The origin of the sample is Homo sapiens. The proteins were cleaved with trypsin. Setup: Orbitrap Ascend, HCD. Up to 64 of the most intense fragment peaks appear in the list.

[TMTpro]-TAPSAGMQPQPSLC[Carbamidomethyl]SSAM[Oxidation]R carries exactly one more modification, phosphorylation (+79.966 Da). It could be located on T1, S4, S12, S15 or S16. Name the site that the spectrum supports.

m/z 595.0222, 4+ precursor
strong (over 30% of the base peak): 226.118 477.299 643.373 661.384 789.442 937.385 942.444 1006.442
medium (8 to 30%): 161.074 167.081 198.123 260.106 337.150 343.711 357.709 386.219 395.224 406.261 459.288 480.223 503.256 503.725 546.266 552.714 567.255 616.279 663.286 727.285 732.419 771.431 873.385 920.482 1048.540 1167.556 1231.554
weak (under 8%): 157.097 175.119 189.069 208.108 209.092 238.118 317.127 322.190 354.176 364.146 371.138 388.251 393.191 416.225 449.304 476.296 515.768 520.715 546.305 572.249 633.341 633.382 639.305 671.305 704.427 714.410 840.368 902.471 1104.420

A modification at S12 accounts for y6^2+ at 364.146, y5 at 567.255 and y6 at 727.285, whereas one at S15 does not. The observation of y4 at 480.223, y5 at 567.255 and y6 at 727.285 is consistent with S12 and inconsistent with S16. The fragment evidence, b4 at 661.384, b5 at 732.419 and b6 at 789.442, agrees with S12 but not with S4. The location is S12: [TMTpro]-TAPSAGMQPQPS[Phospho]LC[Carbamidomethyl]SSAM[Oxidation]R.

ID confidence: 0.99
Matched peaks:
477.30: b2
1006.44: y9-H3PO4
789.44: b6
226.12: int. QP
643.37: b4-H2O
661.38: b4
406.26: b1
616.28: y11-H3PO4^2+
567.26: y5
1231.55: y11-H3PO4
727.29: y6
732.42: b5
552.71: y9^2+
198.12: int. QP-CO
1048.54: b8
663.29: y6-CH4SO
920.48: b7
503.26: y5-CH4SO
260.11: int. MQ
503.73: y9-H3PO4^2+
459.29: b2-H2O
771.43: b6-H2O
161.07: int. GM-CO
480.22: y4
572.25: int. PSAGMQ
317.13: int. GMQ
449.30: a2
175.12: y1
1104.42: y9
393.19: y3
364.15: y6^2+
902.47: b7-H2O
714.41: b5-H2O
520.72: y9-CH4SO^2+
189.07: int. GM
354.18: int. QPQ
416.23: y4-CH4SO
840.37: y7
704.43: a5